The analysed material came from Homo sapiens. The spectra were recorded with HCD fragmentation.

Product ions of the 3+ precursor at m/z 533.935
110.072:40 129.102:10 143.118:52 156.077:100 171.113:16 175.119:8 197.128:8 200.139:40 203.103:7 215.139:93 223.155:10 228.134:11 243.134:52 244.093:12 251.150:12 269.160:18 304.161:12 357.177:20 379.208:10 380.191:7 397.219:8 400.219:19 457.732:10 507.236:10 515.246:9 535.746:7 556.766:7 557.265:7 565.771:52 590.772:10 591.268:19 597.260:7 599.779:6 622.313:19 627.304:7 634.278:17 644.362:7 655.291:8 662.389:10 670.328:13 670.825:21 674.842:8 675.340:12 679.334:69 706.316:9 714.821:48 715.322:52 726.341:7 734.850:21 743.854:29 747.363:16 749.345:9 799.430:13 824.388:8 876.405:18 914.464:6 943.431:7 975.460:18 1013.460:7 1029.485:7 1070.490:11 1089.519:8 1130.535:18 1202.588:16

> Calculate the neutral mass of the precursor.
It comes to 1598.783 Da, via (m/z − 1.00728) × 3.

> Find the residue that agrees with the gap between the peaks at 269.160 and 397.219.
A residue mass of 128.059, that of glutamine (Q), matches the observed gap of 128.059.

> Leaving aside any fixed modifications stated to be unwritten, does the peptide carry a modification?
No, none to report.

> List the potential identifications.
  LENITDDHKHQIH [0.99]

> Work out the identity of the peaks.
156.08 [y1], 269.16 [y2], 397.22 [y3], 799.43 [y6], 400.22 [y6++], 914.46 [y7], 457.73 [y7++], 1029.49 [y8], 515.25 [y8++], 1130.54 [y9], 565.77 [y9++], 622.31 [y10++], 679.33 [y11++], 743.85 [y12++], 243.13 [b2], 357.18 [b3], 251.15 [y2-H2O], 379.21 [y3-H2O], 380.19 [y3-NH3], 556.77 [y9-H2O++], 670.33 [y11-H2O++], 670.83 [y11-NH3++], 734.85 [y12-H2O++], 215.14 [a2], 200.14 [NI-CO internal], 228.13 [NI internal], 244.09 [EN internal], 110.07 [immonium H], 557.27 [y9-H2O++ isotope]

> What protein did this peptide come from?
Interferon-induced protein with tetratricopeptide repeats 5 (IFIT5, Q13325), residues 367 to 379.

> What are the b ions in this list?
b2 and b3.

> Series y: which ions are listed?
y1, y2, y3, y6, y7, y8, y9, y10, y11 and y12.

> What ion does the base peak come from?
What appears at m/z 156.077 is y1, namely the last residue (H), charge 1+.